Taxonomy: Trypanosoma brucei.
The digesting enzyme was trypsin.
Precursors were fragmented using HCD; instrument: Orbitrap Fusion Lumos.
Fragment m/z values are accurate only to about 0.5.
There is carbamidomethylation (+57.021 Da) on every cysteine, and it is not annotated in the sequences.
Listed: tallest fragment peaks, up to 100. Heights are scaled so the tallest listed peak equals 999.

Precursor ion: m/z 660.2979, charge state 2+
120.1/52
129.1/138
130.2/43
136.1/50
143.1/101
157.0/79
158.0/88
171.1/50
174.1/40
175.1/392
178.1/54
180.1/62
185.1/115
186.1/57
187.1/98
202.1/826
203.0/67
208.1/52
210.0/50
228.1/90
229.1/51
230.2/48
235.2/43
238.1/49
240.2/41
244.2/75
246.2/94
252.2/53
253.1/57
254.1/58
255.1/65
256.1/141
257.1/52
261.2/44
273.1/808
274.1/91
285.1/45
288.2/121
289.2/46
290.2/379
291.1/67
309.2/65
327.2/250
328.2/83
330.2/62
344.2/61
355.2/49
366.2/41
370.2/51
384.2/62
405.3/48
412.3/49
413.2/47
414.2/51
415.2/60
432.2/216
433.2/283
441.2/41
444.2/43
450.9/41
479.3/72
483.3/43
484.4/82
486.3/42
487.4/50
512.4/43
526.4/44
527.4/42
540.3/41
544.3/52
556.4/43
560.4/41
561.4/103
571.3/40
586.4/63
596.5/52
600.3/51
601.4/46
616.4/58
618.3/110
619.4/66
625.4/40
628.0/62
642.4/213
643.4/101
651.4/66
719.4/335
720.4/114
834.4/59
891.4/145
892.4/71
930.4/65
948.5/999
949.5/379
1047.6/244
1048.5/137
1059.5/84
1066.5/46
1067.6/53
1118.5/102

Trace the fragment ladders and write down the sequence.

The uncharged mass of the precursor at m/z 660.2979 (2+) is 1318.581 Da.

From the C-terminus, the y series, with water plus one proton (19.018) as its origin:
y1 175.1: +156.1 = R
y2 290.2: +115.1 = D
y3 405.3: +115.1 = D
y ion 561.4: +156.1 = a gap that may be R, or G + V (this step gives no order)
y ion 618.3: +56.9 = G
y ion 719.4: +101.1 = T
y ion 834.4: +115.0 = D
y ion 891.4: +57.0 = G
y ion 948.5: +57.1 = G
y ion 1047.6: +99.1 = V
y ion 1118.5: +70.9 = A
From the final y ion to the whole peptide (MH+): 201.1 = a gap that may be N + S (this step gives no order)

Starting from a proton (1.007), the b series reads from the N-terminus:
b2 202.1: +201.1 = a gap that may be N + S (this step gives no order)
b3 273.1: +71.0 = A

From these steps alone: [201.1 Da]AVGGDTG[156.1 Da]DDR.

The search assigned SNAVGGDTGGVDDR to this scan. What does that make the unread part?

201.1: SN, 201.075 by calculation
156.1: GV, 156.090 by calculation
Total: 1318.575 Da calculated, 1318.581 Da from the precursor.

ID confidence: 99%
Fragment ions:
175.1 → y1
290.2 → y2
405.3 → y3
561.4 → y5
618.3 → y6
719.4 → y7
834.4 → y8
891.4 → y9
948.5 → y10
1047.6 → y11
1118.5 → y12
202.1 → b2
273.1 → b3
158.0 → y1-NH3
544.3 → y5-NH3
600.3 → y6-H2O
930.4 → y10-H2O
185.1 → b2-NH3
255.1 → b3-H2O
256.1 → b3-NH3
355.2 → b4-NH3
412.3 → b5-NH3
174.1 → a2
344.2 → a4
720.4 → y7 13C
892.4 → y9 13C
949.5 → y10 13C
1048.5 → y11 13C